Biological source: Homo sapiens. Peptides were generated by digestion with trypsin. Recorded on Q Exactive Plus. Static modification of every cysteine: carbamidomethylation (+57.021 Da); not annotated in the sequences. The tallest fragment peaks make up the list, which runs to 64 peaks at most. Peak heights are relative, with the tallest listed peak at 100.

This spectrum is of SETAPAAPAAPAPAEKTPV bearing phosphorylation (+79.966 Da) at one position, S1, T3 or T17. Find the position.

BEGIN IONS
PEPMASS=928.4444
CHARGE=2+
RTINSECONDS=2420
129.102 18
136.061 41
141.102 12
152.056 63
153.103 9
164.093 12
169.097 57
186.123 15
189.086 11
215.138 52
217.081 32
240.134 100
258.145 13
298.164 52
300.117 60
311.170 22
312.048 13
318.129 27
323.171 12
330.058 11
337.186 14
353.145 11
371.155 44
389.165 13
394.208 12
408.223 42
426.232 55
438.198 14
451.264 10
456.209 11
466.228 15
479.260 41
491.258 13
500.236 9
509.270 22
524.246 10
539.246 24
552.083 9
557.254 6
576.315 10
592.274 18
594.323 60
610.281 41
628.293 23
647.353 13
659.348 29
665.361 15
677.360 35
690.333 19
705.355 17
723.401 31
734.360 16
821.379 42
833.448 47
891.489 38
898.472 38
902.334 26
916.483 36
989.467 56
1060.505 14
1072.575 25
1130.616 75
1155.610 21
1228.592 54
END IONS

So it is T17: SETAPAAPAAPAPAEKT(ph)PV. On the basis of b3 at 318.129, y9 at 989.467 and y12 at 1228.592, the site that fits is T17, not T3. There is a fit between b2 at 217.081, y9 at 989.467 and y12 at 1228.592 and T17, and none between b2 at 217.081, y9 at 989.467 and y12 at 1228.592 and S1.

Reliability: 0.99
What each peak is: a2 = 189.09, y2 = 215.14, b2 = 217.08, int(APA) = 240.13, b3-18 = 300.12, int(APAA) = 311.17, b3 = 318.13, int(PAAP) = 337.19, b4-18 = 371.16, b4 = 389.17, int(PAAPA) = 408.22, int(PAEK) = 426.23, int(PAPAE) = 466.23, int(PAAPAA) = 479.26, y4 = 524.25, b6-18 = 539.25, b6 = 557.25, int(PAPAEK) = 594.32, b7-18 = 610.28, b7 = 628.29, y7-98 = 723.40, y15^2 = 734.36, y7 = 821.38, y9-98 = 891.49, y9 = 989.47, y10 = 1060.51, y12-98 = 1130.62, y12 = 1228.59